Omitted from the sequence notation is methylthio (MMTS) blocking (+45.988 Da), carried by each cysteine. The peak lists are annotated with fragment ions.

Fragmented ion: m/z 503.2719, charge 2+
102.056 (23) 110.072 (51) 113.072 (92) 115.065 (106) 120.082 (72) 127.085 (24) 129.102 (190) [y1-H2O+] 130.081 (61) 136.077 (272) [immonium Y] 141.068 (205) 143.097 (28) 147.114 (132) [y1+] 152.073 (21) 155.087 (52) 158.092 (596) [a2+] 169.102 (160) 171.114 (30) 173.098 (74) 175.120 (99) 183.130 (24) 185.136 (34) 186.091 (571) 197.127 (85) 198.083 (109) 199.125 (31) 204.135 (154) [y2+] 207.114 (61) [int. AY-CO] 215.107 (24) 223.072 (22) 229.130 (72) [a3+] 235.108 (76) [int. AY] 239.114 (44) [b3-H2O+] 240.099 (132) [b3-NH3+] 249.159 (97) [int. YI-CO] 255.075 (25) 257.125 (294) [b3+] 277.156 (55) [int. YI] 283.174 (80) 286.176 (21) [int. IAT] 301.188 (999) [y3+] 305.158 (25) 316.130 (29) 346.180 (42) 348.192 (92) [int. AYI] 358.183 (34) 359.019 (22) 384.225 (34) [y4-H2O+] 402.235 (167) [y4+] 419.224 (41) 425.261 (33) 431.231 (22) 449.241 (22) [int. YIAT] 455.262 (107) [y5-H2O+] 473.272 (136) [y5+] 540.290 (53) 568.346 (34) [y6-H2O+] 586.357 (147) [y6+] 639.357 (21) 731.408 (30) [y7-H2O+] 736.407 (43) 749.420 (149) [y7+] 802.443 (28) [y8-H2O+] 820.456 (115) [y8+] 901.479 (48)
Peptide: NAAYIATPGK
Match confidence: secure
Next best: none in contention
Modifications: none
Chemical formula: C45H72N12O14
Calculated monoisotopic mass: 1004.5291 Da
Error: +0.2 ppm
Intensity explained: 63%
Order not fixed by the main ion series: N1-A2

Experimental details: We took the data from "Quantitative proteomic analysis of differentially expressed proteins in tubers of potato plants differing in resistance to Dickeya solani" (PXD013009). The biological source of the sample is Solanum tuberosum. Sample conditions: material: tuber tissue. Proteolytic enzyme: trypsin. Spectra from Q Exactive.